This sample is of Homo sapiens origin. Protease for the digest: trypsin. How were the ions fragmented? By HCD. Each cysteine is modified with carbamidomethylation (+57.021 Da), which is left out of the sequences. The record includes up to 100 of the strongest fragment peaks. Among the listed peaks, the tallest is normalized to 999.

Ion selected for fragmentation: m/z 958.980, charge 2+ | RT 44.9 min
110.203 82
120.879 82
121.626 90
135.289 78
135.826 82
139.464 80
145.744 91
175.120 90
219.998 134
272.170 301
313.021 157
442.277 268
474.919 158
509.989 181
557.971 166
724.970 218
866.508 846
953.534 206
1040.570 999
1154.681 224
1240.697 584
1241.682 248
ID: AGMSSNQSISSPVLDAVPR isolated at M+1 - 0.80; else none of these - 0.20
Matched peaks: y1 +R = 175.120, y2 +P = 272.170, y4 +AV = 442.277, y8 = 866.508, y9 +S = 953.534, y10 +S = 1040.570, y12 +SI = 1240.697